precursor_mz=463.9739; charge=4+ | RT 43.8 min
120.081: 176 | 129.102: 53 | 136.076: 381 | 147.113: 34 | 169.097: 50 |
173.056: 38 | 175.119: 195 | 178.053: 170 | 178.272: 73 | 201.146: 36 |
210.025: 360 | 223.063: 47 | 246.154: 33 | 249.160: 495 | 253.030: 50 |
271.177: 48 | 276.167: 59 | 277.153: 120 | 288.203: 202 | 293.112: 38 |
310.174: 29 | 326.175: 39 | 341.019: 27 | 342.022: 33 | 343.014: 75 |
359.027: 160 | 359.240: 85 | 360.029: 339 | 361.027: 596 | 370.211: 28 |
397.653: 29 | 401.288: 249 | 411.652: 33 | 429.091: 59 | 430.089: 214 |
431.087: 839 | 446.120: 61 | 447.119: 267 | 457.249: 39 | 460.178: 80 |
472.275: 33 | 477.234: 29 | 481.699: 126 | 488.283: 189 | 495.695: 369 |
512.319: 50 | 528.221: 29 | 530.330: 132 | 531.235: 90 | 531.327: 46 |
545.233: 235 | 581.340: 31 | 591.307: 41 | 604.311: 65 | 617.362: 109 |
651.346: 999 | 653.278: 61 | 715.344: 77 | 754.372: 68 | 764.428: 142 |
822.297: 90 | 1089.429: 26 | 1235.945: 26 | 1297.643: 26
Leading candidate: ADNC(cam)HSHPAVFSEILR
Assignment confidence: 0.99
Molecular formula: C79H121N25O25S; Monoisotopic mass: 1851.8686 Da; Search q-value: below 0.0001; Protein match: Platelet endothelial cell adhesion molecule (Pecam1, Q08481); Protein positions: 467-482; Organism: Mus musculus; Measured neutral mass: 1851.866 Da
Ions assigned:
120.081: 176 imm. F | 129.102: 53 unknown | 136.076: 381 unknown | 147.113: 34 unknown | 169.097: 50 unknown |
173.056: 38 unknown | 175.119: 195 y1+ | 178.053: 170 unknown | 178.272: 73 unknown | 201.146: 36 y3++ |
210.025: 360 unknown | 223.063: 47 unknown | 246.154: 33 unknown | 249.160: 495 unknown | 253.030: 50 unknown |
271.177: 48 y2-NH3+ | 276.167: 59 unknown | 277.153: 120 unknown | 288.203: 202 y2+ | 293.112: 38 unknown |
310.174: 29 unknown | 326.175: 39 unknown | 341.019: 27 unknown | 342.022: 33 unknown | 343.014: 75 unknown |
359.027: 160 unknown | 359.240: 85 unknown | 360.029: 339 unknown | 361.027: 596 unknown | 370.211: 28 unknown |
397.653: 29 unknown | 401.288: 249 y3+ | 411.652: 33 b7++ | 429.091: 59 unknown | 430.089: 214 unknown |
431.087: 839 unknown | 446.120: 61 unknown | 447.119: 267 unknown | 457.249: 39 unknown | 460.178: 80 b8++ |
472.275: 33 unknown | 477.234: 29 int(FSEI) | 481.699: 126 unknown | 488.283: 189 unknown | 495.695: 369 b9++ |
512.319: 50 y4-H2O+ | 528.221: 29 unknown | 530.330: 132 y4+ | 531.235: 90 unknown | 531.327: 46 unknown |
545.233: 235 b10++ | 581.340: 31 unknown | 591.307: 41 unknown | 604.311: 65 unknown | 617.362: 109 y5+ |
651.346: 999 unknown | 653.278: 61 b12-H2O++ | 715.344: 77 unknown | 754.372: 68 unknown | 764.428: 142 y6+ |
822.297: 90 b7+ | 1089.429: 26 unknown | 1235.945: 26 unknown | 1297.643: 26 unknown

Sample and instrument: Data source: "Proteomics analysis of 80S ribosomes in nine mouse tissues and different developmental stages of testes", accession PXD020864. Source organism: Mus musculus. Experimental condition: material: kidney; time: adult; extract: 80S ribosome (monosome) proteins. The digesting enzyme was trypsin. How were the spectra acquired? On Orbitrap Fusion Lumos, using HCD.